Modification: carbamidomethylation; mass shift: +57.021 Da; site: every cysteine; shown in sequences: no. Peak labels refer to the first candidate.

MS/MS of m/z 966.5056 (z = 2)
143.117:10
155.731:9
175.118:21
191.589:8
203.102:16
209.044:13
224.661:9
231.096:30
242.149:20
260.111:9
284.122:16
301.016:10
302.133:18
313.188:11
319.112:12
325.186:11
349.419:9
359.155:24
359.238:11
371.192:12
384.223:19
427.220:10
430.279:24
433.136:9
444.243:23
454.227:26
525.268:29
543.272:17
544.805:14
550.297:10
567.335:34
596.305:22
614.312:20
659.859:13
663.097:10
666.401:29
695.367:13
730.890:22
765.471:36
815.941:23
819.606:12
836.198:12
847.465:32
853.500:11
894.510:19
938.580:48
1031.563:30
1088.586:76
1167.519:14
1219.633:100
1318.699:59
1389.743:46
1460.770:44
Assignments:
| m/z | ion |
|---|---|
| 175.118 | y1 |
| 359.238 | y3 |
| 430.279 | y4 |
| 567.335 | y5 |
| 666.401 | y6 |
| 765.471 | y7 |
| 894.510 | y8 |
| 1031.563 | y9 |
| 1088.586 | y10 |
| 544.805 | y10++ |
| 1219.633 | y11 |
| 1318.699 | y12 |
| 659.859 | y12++ |
| 1389.743 | y13 |
| 695.367 | y13++ |
| 1460.770 | y14 |
| 730.890 | y14++ |
| 815.941 | y16++ |
| 231.096 | b2 |
| 302.133 | b3 |
| 359.155 | b4 |
| 543.272 | b6 |
| 614.312 | b7 |
| 284.122 | b3-H2O |
| 454.227 | b5-H2O |
| 525.268 | b6-H2O |
| 596.305 | b7-H2O |
| 203.102 | a2 |
| 242.149 | internal AGL |
| 313.188 | internal AGLA |
| 371.192 | internal EAGL |
Proposed sequence: TEAGLAAVMGHEVVHALAR
P(correct): 98%
Not ruled out: -
Molecular formula: C83H138N26O25S
Calculated mass: 1931.0047 Da
Backbone bonds with an ion: 16 of 18
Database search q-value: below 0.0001
From protein: Putative Peptidase M48, Ste24p (NITMOv2_0851, A0A0K2G8I6)
Protein's organism: Nitrospira moscoviensis
Observed mass: 1930.997 Da
Order not fixed by the main ion series: T1-E2, L17-A18

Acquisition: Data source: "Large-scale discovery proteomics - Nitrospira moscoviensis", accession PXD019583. The specimen is from Nitrospira moscoviensis. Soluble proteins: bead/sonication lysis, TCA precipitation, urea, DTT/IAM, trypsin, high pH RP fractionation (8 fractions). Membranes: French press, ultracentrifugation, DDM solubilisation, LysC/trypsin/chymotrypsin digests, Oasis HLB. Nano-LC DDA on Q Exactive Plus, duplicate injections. Experimental condition: run type: fraction series; strain: M-1; genome: NZ_CP011801.1; material: cells; medium: NOB mineral salts medium with nitrite; setting: membrane bioreactor, steady state; extract: soluble protein fraction, high pH reversed-phase fractionated; fraction: high pH fraction 6. The sample was digested using trypsin.